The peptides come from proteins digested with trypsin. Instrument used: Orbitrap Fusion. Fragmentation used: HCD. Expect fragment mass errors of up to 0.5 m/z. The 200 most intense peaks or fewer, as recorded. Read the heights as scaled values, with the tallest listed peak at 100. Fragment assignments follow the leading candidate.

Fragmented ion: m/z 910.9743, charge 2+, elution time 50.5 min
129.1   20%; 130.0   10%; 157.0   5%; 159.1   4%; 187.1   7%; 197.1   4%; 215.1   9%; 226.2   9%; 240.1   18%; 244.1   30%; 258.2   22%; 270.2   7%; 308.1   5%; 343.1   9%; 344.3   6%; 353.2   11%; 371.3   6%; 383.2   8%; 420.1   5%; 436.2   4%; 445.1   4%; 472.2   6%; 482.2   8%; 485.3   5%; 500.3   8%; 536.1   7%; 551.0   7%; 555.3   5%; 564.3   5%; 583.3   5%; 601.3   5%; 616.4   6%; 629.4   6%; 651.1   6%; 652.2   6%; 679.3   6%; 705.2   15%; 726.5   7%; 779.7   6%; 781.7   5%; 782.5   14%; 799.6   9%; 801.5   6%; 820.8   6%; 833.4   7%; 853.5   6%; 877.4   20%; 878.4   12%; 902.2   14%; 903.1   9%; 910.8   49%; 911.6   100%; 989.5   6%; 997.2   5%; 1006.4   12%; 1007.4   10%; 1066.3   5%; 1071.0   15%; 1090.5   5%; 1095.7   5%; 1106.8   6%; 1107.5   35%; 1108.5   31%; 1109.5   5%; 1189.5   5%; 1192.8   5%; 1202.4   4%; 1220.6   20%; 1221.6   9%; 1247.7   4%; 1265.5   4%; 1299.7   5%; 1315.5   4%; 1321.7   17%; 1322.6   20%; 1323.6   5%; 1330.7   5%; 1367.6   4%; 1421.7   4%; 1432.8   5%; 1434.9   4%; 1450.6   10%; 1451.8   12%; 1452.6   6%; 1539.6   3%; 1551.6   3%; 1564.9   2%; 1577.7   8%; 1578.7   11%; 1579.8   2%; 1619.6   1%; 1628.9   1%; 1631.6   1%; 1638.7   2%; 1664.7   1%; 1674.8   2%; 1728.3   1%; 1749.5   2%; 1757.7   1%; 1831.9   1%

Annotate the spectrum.
244.1 is y2 | 705.2 is y6 | 877.4 is y8 | 1006.4 is y9 | 1107.5 is y10 | 1220.6 is y11 | 1321.7 is y12 | 1450.6 is y13 | 782.5 is y14(2+) | 1664.7 is y15 | 157.0 is b2 | 258.2 is b3 | 371.3 is b4 | 500.3 is b5 | 601.3 is b6 | 1577.7 is b15 | 1674.8 is b16 | 226.2 is y2-18 | 1090.5 is y10-17 | 240.1 is b3-18 | 353.2 is b4-18 | 482.2 is b5-18 | 583.3 is b6-18 | 129.1 is a2 | 343.1 is a4 | 472.2 is a5 | 902.2 is parent-18(2+) | 878.4 is y8 M+1 | 1108.5 is y10 M+1 | 1221.6 is y11 M+1

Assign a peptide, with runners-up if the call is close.
* GVTLETITEGDGRTFPK, probability 99%

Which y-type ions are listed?
y2, y6, y8, y9, y10, y11, y12, y13, y14 and y15.

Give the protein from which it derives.
peptidylprolyl isomerase (fkbp1a.S, Q6AZF2), residues 2 to 18.